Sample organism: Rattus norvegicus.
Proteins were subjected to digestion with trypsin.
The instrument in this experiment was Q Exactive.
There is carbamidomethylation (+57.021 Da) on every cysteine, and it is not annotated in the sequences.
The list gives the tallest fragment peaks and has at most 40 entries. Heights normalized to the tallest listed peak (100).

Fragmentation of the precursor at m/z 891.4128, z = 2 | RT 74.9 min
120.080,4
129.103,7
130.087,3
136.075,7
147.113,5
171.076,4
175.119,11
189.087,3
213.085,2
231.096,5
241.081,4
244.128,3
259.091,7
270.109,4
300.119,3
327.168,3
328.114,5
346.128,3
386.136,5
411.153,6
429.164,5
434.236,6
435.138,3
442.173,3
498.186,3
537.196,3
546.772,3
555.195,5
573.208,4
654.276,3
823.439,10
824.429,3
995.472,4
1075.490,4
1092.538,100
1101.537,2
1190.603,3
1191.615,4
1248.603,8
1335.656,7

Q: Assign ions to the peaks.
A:
| m/z | ion |
|---|---|
| 175.119 | y1 |
| 434.236 | y4 |
| 823.439 | y7 |
| 995.472 | y9 |
| 1092.538 | y10 |
| 546.772 | y10 2+ |
| 1191.615 | y11 |
| 1248.603 | y12 |
| 1335.656 | y13 |
| 259.091 | b2 |
| 346.128 | b3 |
| 1075.490 | y10-NH3 |
| 241.081 | b2-H2O |
| 328.114 | b3-H2O |
| 429.164 | b4-H2O |
| 573.208 | b6-H2O |
| 231.096 | a2 |
| 171.076 | ST-H2O internal |
| 189.087 | ST internal |
| 244.128 | SGV internal |
| 270.109 | PGD internal |
| 120.080 | immonium F |

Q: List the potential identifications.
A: EESTSGVPGDFLETSAR - almost certain

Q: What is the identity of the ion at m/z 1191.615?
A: The ion y11 accounts for m/z 1191.615: the last 11 residues (VPGDFLETSAR), charge 1+.

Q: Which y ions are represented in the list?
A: y1, y4, y7, y9, y10, y11, y12 and y13.